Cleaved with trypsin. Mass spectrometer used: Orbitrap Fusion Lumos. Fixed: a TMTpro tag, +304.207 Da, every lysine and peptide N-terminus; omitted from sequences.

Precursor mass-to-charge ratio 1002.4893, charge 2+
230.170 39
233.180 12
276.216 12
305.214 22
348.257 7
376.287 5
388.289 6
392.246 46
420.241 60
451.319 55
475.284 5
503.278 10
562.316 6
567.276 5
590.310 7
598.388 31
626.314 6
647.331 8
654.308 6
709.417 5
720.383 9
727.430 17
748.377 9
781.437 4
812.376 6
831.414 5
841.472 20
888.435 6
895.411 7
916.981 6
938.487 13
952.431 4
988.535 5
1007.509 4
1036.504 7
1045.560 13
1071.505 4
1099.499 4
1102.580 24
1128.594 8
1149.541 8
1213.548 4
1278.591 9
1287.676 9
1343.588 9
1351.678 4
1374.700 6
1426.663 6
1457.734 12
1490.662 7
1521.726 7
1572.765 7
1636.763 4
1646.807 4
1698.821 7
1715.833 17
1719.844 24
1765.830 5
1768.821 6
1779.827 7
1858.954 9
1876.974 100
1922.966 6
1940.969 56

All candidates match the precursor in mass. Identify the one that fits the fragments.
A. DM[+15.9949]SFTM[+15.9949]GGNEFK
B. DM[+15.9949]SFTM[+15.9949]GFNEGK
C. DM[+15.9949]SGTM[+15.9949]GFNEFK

Candidate C.

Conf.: 99%
Matched peaks:
* 305.214 = intact tag
* 392.246 = a1
* 420.241 = b1
* 451.319 = y1
* 503.278 = b2-CH4SO
* 567.276 = b2
* 590.310 = b3-CH4SO
* 598.388 = y2
* 626.314 = a3
* 647.331 = y8++
* 654.308 = b3
* 709.417 = y3-H2O
* 727.430 = y3
* 748.377 = b5-CH4SO
* 812.376 = b5
* 841.472 = y4
* 895.411 = b6-CH4SO
* 952.431 = b7-CH4SO
* 988.535 = y5
* 1045.560 = y6
* 1099.499 = b8-CH4SO
* 1128.594 = y7-CH4SO
* 1213.548 = b9-CH4SO